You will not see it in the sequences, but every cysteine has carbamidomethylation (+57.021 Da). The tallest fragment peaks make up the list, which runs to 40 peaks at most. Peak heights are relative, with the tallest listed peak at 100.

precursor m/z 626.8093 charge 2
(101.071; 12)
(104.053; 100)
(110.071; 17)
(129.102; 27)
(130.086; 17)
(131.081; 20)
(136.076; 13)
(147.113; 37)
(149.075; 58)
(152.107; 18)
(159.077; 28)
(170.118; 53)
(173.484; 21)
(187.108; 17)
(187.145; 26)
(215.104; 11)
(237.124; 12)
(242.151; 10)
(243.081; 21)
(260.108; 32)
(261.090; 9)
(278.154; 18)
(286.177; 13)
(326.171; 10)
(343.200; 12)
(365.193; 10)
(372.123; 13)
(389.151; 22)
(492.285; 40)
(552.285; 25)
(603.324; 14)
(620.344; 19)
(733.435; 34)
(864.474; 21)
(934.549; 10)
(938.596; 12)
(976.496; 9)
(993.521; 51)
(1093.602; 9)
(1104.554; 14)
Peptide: MQEMLQK(+86.04)MK
Chance of being right: 0.90
Not ruled out: n/a
Error: +1.2 ppm | Backbone bonds with an ion: 7 of 8 | Protein's organism: Mus musculus | Precursor neutral mass: 1251.604 Da | Order taken from the database: M1-Q2
Interpreted peaks:
147.113	y1 +K
278.154	y2 +M
492.285	y3 +K(+86.04)
620.344	y4 +Q
733.435	y5 +L
864.474	y6 +M
993.521	y7 +E
260.108	b2 +MQ
389.151	b3 +E
129.102	y1-H2O
130.086	y1-NH3
603.324	y4-NH3
976.496	y7-NH3
1104.554	y8-NH3
552.285	y8-H2O++
243.081	b2-NH3
372.123	b3-NH3
242.151	int. LQ
261.090	int. EM
343.200	int. QK(+86.04)
101.071	immonium Q
104.053	immonium M

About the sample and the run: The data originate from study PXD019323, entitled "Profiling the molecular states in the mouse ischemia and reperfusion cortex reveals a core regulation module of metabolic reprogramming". The biological source of the sample is Mus musculus. For digestion, trypsin was used. MS/MS on Q Exactive Plus, fragmentation by HCD.